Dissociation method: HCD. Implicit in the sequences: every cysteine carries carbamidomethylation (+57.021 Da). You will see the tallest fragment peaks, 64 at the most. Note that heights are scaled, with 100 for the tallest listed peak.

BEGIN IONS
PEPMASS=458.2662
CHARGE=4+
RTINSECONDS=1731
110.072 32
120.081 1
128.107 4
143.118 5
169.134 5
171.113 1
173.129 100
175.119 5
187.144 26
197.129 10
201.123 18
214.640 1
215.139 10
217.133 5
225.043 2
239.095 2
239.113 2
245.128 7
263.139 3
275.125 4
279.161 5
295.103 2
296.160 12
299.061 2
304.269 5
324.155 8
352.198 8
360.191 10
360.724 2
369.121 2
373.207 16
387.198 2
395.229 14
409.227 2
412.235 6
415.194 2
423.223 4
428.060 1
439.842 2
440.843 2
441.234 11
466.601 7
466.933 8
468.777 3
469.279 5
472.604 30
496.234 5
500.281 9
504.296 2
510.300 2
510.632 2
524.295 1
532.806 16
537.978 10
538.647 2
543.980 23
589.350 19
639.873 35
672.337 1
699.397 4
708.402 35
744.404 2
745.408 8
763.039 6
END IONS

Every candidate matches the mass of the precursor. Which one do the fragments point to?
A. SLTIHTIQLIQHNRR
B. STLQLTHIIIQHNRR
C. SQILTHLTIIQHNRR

Option A. b and y ions matched to peaks: 12 for A, 5 for B and 4 for C.

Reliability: 99%
Peak labels: 175.119 y1; 412.235 y6++; 468.777 y7++; 532.806 y8++; 589.350 y9++; 639.873 y10++; 708.402 y11++; 472.604 y11+++; 510.300 y12+++; 543.980 y13+++; 201.123 b2; 504.296 b9++; 524.295 y8-NH3++; 699.397 y11-H2O++; 173.129 a2; 187.144 int. LT-CO; 197.129 int. LT-H2O; 215.139 int. LT; 239.113 int. HT; 352.198 int. TIH; 110.072 immonium H; 510.632 y12+++ iso1